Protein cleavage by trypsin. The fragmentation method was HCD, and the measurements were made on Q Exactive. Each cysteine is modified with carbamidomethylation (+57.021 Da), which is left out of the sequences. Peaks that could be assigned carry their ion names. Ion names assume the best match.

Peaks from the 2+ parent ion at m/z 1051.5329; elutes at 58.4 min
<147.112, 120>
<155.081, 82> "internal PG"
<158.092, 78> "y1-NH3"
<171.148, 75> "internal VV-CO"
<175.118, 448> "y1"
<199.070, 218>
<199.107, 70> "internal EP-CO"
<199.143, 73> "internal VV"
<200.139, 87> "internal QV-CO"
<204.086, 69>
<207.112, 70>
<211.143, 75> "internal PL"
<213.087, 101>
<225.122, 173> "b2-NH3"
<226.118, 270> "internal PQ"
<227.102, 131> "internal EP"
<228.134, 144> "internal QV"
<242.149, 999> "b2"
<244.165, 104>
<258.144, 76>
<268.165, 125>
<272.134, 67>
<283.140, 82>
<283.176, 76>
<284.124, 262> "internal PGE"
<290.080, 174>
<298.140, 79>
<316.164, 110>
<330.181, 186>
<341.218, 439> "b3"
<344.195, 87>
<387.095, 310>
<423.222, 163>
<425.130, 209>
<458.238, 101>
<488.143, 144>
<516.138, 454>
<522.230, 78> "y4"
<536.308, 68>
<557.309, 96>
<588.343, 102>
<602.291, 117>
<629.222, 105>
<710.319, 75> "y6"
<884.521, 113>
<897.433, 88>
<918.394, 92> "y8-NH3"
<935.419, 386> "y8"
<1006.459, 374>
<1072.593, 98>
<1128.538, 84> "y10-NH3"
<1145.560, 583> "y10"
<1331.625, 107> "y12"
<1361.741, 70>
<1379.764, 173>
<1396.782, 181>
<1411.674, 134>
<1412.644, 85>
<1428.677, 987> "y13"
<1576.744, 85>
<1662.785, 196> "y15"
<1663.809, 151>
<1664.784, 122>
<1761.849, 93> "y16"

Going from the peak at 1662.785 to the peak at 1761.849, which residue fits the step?
The gap is 99.064, which matches valine (V), residue mass 99.068.

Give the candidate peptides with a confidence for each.
IQVVSFPGEPLPQTSSMER 99%

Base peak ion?
m/z 242.149 is due to b2, that is, the first 2 residues (IQ), charge 1+.

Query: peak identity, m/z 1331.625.
Peak m/z 1331.625 -> y12: the last 12 residues (GEPLPQTSSMER), charge 1+.